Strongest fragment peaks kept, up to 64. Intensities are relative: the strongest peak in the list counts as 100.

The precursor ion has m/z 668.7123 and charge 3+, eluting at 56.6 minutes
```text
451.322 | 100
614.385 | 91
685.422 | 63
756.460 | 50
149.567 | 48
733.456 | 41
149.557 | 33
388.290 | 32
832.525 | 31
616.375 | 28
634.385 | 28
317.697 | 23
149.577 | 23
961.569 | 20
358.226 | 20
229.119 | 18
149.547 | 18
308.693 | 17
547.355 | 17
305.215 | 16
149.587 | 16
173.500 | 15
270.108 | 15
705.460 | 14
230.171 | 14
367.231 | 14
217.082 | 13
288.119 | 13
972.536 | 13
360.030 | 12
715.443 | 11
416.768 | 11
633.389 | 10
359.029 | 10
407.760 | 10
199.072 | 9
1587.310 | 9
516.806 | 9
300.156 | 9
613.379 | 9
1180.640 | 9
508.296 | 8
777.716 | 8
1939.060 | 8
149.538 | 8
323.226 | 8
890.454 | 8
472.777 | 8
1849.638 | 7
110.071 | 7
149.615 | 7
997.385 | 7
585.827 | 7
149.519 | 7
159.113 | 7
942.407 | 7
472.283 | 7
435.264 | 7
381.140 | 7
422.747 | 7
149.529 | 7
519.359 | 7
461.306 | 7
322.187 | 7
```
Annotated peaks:
451.322	y1 +K[TMTpro]
614.385	y2 +Y
685.422	y3 +A
756.460	y4 +A
972.536	y6 +SE
547.355	b2 +K[TMTpro]N
634.385	b3 +S
317.697	b3(2+)
733.456	b4 +V
367.231	b4(2+)
832.525	b5 +V
416.768	b5(2+)
961.569	b6 +E
516.806	b7(2+) +A
616.375	b3-H2O
308.693	b3-H2O(2+)
715.443	b4-H2O
358.226	b4-H2O(2+)
407.760	b5-H2O(2+)
472.283	b6-H2O(2+)
472.777	b6-NH3(2+)
508.296	b7-NH3(2+)
519.359	a2
705.460	a4
199.072	internal SE-H2O
217.082	internal SE
229.119	internal VE
270.108	internal EAS-H2O
288.119	internal EAS
300.156	internal VEA
305.215	whole tag
Top candidate: K[TMTpro]NSVVEASEAAYK[TMTpro] [0.95]
Elemental formula: C76[13C]14H148N18[15N]4O28
Monoisotopic mass: 2003.1185 Da
Backbone bonds with an ion: 10 of 12
From protein: 14-3-3 protein eta (Ywhah, P68510)
Taxon: Mus musculus
Observed mass: 2003.115 Da

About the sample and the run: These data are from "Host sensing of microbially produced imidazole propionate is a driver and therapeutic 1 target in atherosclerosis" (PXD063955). The sample was sourced from Mus musculus. Enzyme used for proteolysis: trypsin. These are HCD spectra acquired on Orbitrap Fusion.